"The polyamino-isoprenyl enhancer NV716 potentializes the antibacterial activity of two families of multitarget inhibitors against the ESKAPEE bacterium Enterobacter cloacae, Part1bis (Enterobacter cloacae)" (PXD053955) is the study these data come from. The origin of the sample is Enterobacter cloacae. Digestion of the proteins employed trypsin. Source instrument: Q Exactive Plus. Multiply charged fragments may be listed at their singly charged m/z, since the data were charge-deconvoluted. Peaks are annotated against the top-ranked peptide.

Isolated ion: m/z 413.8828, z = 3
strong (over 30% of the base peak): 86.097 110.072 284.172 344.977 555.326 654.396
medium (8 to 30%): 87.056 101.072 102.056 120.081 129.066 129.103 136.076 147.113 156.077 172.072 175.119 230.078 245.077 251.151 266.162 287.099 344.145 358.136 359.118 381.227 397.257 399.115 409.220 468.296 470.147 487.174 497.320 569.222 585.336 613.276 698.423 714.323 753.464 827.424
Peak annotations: 86.097: immonium L/I | 87.056: immonium N | 101.072: a2+ | 102.056: immonium E | 110.072: immonium H | 129.066: b2+ | 129.103: y1-H2O+ | 147.113: y1+ | 172.072: internal GN | 230.078: internal ND | 245.077: internal DE | 251.151: internal IH | 266.162: y2-H2O+ | 284.172: y2+ | 287.099: internal GND | 344.145: internal DEV | 358.136: b4+ | 359.118: internal NDE | 397.257: y3+ | 409.220: internal SAIH | 468.296: y4+ | 487.174: b5+ | 555.326: y5+ | 569.222: b6-NH3+ | 654.396: y6+ | 753.464: y7+
What it could be:
* AGNDEVVSAIHK | firm, 99%
Precursor mass error: +0.9 ppm; Matched intensity: 74%; Cleavages seen: 9 of 11; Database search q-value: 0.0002; Neutral mass: 1238.627 Da; Residues the ladder does not order: A1-G2, N3-D4